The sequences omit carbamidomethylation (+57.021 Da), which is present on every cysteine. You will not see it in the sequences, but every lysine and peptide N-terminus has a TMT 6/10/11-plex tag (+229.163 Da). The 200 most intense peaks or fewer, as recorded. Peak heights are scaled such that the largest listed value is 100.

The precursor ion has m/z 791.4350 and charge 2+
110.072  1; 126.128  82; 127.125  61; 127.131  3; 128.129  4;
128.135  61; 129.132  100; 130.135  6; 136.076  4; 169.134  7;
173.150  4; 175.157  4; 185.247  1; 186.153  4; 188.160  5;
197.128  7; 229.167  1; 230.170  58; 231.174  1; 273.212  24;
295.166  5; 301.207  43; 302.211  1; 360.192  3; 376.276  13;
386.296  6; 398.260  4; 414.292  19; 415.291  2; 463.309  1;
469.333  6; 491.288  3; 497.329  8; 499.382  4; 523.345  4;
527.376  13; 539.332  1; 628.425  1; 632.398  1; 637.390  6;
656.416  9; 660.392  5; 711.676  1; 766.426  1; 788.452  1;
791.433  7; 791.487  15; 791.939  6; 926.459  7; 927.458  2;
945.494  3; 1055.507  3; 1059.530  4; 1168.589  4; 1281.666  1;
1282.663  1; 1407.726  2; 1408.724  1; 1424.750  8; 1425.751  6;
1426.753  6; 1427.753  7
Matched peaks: 376.276: y1 +K, 523.345: y2 +F, 637.390: y3 +N, 766.426: y4 +E, 926.459: y5 +C, 1055.507: y6 +E, 1168.589: y7 +L, 1281.666: y8 +L, 301.207: b1 +A, 414.292: b2 +L, 527.376: b3 +L, 656.416: b4 +E, 945.494: b6 +CE, 1059.530: b7 +N, 273.212: a1, 386.296: a2, 499.382: a3, 628.425: a4, 230.170: whole tag, 126.128: tag reporter, 127.125: tag reporter, 127.131: tag reporter, 128.129: tag reporter, 128.135: tag reporter, 129.132: tag reporter, 130.135: tag reporter, 231.174: whole tag iso1, 302.211: b1 iso1, 415.291: b2 iso1, 927.458: y5 iso1, 1282.663: y8 iso1
Proposed peptide: ALLECENFK
Reliability: 99%
Lower-ranked matches: none
Calculated mass: 1580.8638 Da
Share of listed intensity explained: 80%
Precursor neutral mass: 1580.855 Da
Stretches of unproven order: none

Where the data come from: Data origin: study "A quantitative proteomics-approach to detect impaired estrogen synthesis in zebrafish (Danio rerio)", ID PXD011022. The biological material was derived from Danio rerio. The sample was digested using trypsin. The instrument was Q Exactive.